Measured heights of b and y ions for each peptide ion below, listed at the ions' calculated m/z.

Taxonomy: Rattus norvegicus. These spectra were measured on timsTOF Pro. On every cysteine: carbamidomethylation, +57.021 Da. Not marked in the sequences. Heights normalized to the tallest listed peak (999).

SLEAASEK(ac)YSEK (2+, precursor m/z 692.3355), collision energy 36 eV
    276.16,439 y2
    330.17,496 b3
    363.19,460 y3
    401.20,765 b4
    472.24,269 b5
    526.25,808 y4
    559.27,283 b6
    688.31,177 b7
    696.36,517 y5
    825.40,545 y6
    858.42,361 b8
    912.43,999 y7
    983.47,730 y8
    1054.51,383 y9
    1183.55,397 y10

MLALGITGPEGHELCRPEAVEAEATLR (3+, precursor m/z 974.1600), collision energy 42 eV
    316.17,429 b3
    389.25,545 y3
    486.27,380 b5
    700.41,677 b7
    757.43,74 b8
    969.48,405 y17++
    981.48,743 b18++
    983.52,314 b10
    1082.53,669 y19++
    1088.56,330 y10
    1111.04,801 y20++
    1161.56,710 y21++
    1218.10,371 y22++
    1246.61,999 y23++
    1303.16,619 y24++
    1338.67,421 y25++

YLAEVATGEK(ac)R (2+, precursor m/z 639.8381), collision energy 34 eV
    277.15,320 b2
    345.22,185 y2
    348.19,342 b3
    474.27,306 y3
    477.23,320 b4
    531.29,463 y4
    576.30,95 b5
    632.34,716 y5
    647.34,166 b6
    703.37,999 y6
    748.39,166 b7
    802.44,590 y7
    931.48,522 y8
    934.45,45 b9
    1002.52,729 y9
    1115.61,261 y10

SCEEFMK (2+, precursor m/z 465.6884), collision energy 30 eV
    248.07,99 b2
    278.15,159 y2
    377.11,98 b3
    425.22,396 y3
    506.16,171 b4
    554.26,301 y4
    653.22,31 b5
    683.31,999 y5
    843.34,301 y6

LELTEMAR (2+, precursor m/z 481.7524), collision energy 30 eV
    243.13,85 b2
    246.16,69 y2
    356.22,46 b3
    377.20,74 y3
    457.27,34 b4
    506.24,131 y4
    607.29,543 y5
    720.37,999 y6
    849.41,348 y7

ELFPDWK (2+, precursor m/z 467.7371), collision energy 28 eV
    333.19,224 y2
    390.20,159 b3
    448.22,572 y3
    545.27,999 y4
    692.34,413 y5
    788.36,91 b6

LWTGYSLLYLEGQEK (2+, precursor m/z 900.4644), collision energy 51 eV
    300.17,999 b2
    461.24,780 y4
    590.28,476 y5
    621.30,571 b5
    703.36,504 y6
    866.43,295 y7
    979.51,285 y8
    1092.59,676 y9
    1179.63,685 y10
    1399.71,247 y12
    1500.76,105 y13